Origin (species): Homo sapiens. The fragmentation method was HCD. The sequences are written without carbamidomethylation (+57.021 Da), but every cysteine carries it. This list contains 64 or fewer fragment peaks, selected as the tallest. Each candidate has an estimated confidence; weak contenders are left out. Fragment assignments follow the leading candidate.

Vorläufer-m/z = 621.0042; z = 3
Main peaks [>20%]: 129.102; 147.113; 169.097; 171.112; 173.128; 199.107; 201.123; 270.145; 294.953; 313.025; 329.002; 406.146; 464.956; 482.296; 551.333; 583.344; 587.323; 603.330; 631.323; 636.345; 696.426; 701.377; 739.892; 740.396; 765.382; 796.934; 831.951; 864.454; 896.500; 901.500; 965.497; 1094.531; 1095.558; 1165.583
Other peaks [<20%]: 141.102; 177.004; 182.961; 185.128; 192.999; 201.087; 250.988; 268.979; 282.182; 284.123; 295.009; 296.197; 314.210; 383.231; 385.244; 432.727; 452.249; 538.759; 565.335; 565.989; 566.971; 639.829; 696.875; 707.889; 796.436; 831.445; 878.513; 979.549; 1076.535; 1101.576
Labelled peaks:
| m/z | ion |
|---|---|
| 147.113 | y1+ +K |
| 636.345 | y5+ |
| 765.382 | y6+ +E |
| 864.454 | y7+ +V |
| 432.727 | y7++ |
| 965.497 | y8+ +T |
| 1094.531 | y9+ +E |
| 1165.583 | y10+ +A |
| 639.829 | y11++ +I |
| 739.892 | y13++ +SL |
| 796.436 | y14++ +L |
| 831.951 | y15++ +A |
| 587.323 | y16+++ +P |
| 199.107 | b2+ +TP |
| 270.145 | b3+ +A |
| 383.231 | b4+ +L |
| 583.344 | b6+ +SL |
| 696.426 | b7+ +I |
| 896.500 | b9+ +AE |
| 129.102 | y1-H2O+ |
| 701.377 | y6-CH4SO+ |
| 901.500 | y8-CH4SO+ |
| 1076.535 | y9-H2O+ |
| 538.759 | y9-H2O++ |
| 1101.576 | y10-CH4SO+ |
| 631.323 | y11-NH3++ |
| 707.889 | y13-CH4SO++ |
| 452.249 | b5-H2O+ |
| 565.335 | b6-H2O+ |
| 878.513 | b9-H2O+ |
| 979.549 | b10-H2O+ |
| 171.112 | a2+ |
| 141.102 | int(PA-CO) |
| 169.097 | int(PA) |
| 173.128 | int(LS-CO) |
| 185.128 | int(AL) |
| 201.087 | int(AE) |
| 201.123 | int(LS) |
| 282.182 | int(PAL) |
| 296.197 | int(LSL-H2O) |
| 314.210 | int(LSL) |
| 385.244 | int(ALSL) |
| 482.296 | int(PALSL) |
| 740.396 | y13++ iso1 |
Sequences that fit:
- TPALSLIAETVEDM(ox)VKK (prob. 0.99)
Mods: oxidation on M14 | Intensity explained: 75% | Protein match: Mediator of RNA polymerase II transcription subunit 1 (MED1, Q15648) | Protein positions: 522-538 | Precursor neutral mass: 1859.991 Da | Order not shown by the fragments: S5-L6, D13-K16